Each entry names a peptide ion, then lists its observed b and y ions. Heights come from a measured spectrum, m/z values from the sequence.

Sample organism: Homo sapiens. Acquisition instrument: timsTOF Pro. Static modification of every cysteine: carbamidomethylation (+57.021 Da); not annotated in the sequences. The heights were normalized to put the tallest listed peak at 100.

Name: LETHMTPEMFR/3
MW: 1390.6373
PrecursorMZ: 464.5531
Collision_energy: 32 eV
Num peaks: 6
453.23 71 y3
582.27 100 y4
679.32 95 y5
713.33 82 b6
780.37 33 y6
911.41 58 y7

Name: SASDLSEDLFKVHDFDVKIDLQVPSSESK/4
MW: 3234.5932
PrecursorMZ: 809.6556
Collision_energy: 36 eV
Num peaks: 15
361.14 100 b4
474.22 47 b5
561.25 47 b6
597.29 77 b11^2+
634.30 46 y6
665.86 65 y12^2+
690.29 43 b7
715.40 45 y13^2+
733.37 40 y7
846.45 23 y15^2+
861.43 68 y8
903.91 35 b16^2+
972.49 55 y17^2+
1089.54 60 y10
1252.12 74 b22^2+

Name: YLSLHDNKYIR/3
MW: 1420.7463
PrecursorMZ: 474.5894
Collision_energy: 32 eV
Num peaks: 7
451.27 85 y3
473.25 73 y7^2+
529.79 92 y8^2+
579.36 47 y4
693.40 100 y5
808.43 67 y6
945.49 65 y7

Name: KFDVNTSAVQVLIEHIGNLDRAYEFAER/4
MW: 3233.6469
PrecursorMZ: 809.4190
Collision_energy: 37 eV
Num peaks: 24
353.18 100 b6^2+
391.20 71 b3
443.21 45 y7^2+
481.75 37 b9^2+
490.27 7 b4
521.26 69 y8^2+
545.78 45 b10^2+
595.31 75 b11^2+
651.31 63 y5
651.86 69 b12^2+
708.40 62 b13^2+
720.85 90 y12^2+
777.39 76 y13^2+
845.92 87 y14^2+
863.43 8 b8
910.44 97 y15^2+
962.49 42 b9
966.98 73 y16^2+
1023.52 58 y17^2+
1073.06 95 y18^2+
1090.55 15 b10
1097.58 81 b20^2+
1137.09 54 y19^2+
1156.54 67 y9

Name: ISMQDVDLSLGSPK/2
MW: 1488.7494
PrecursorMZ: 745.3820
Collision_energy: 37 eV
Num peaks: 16
244.17 49 y2
331.20 34 y3
388.22 77 y4
460.22 72 b4
501.30 54 y5
575.25 84 b5
588.34 69 y6
674.32 59 b6
701.42 47 y7
816.45 100 y8
902.43 32 b8
915.51 52 y9
1030.54 35 y10
1158.60 52 y11
1289.64 34 y12
1376.67 30 y13

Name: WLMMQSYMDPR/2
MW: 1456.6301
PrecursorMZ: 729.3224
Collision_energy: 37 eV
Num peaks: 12
272.17 100 y2
300.17 50 b2
431.21 23 b3
518.24 20 y4
562.25 19 b4
681.30 35 y5
690.31 16 b5
768.33 25 y6
777.34 17 b6
896.39 30 y7
1027.43 17 y8
1158.47 30 y9

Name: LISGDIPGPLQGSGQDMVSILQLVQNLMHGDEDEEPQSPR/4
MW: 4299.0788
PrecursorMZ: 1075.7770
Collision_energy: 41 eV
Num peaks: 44
292.66 8 y5^2+
314.21 10 b3
359.20 2 y3
371.23 9 b4
486.26 69 b5
487.26 15 y4
543.74 15 y9^2+
584.32 40 y5
599.34 100 b6
601.25 6 y10^2+
696.39 16 b7
698.29 8 y12^2+
713.36 10 y6
753.41 18 b8
763.81 13 y13^2+
820.35 8 y14^2+
842.40 10 y7
850.47 8 b9
877.38 9 y15^2+
941.41 16 y16^2+
957.43 1 y8
963.55 14 b10
990.94 25 y17^2+
1047.48 37 y18^2+
1086.47 4 y9
1091.61 12 b11
1111.51 17 y19^2+
1148.63 2 b12
1168.05 19 y20^2+
1201.50 3 y10
1224.59 9 y21^2+
1235.66 5 b13
1258.52 5 y11
1268.11 26 y22^2+
1292.68 5 b14
1317.65 8 y23^2+
1383.17 3 y24^2+
1420.74 5 b15
1440.68 4 y25^2+
1526.62 2 y13
1533.22 4 y27^2+
1535.77 4 b16
1576.73 1 y28^2+
1605.25 5 y29^2+

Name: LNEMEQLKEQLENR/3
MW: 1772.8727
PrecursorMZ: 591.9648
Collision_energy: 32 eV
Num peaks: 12
357.18 41 b3
418.20 100 y3
531.29 32 y4
643.84 47 y10^2+
659.35 45 y5
709.36 77 y11^2+
745.32 36 b6
773.88 57 y12^2+
788.39 76 y6
830.90 50 y13^2+
916.48 36 y7
1029.57 44 y8

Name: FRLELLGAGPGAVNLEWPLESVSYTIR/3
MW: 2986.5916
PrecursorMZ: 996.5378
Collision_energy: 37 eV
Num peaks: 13
288.20 74 y2
582.82 100 y10^2+
675.86 27 y11^2+
698.39 92 b14^2+
754.93 58 b15^2+
825.45 45 y7
900.53 90 b8
912.49 85 b17^2+
954.49 63 y8
1017.56 51 b19^2+
1067.57 47 y9
1164.63 54 y10
1350.71 51 y11

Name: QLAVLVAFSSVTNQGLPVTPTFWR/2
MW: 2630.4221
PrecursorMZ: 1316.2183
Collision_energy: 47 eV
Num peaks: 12
412.26 57 b4
508.27 70 y3
624.41 50 b6
695.45 52 b7
706.37 89 y5
807.41 61 y6
842.51 92 b8
929.55 35 b9
1003.54 45 y8
1116.62 32 y9
1173.64 54 y10
1415.74 100 y12

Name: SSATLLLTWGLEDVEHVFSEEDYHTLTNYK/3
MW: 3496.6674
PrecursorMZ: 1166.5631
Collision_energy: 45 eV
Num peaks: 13
424.22 86 y3
460.24 74 b5
573.32 66 b6
686.41 91 b7
750.34 81 y12^2+
787.46 45 b8
1006.46 93 y16^2+
1030.56 96 b10
1178.02 25 y19^2+
1263.08 49 y21^2+
1272.68 31 b12
1356.12 60 y22^2+
1463.18 100 y24^2+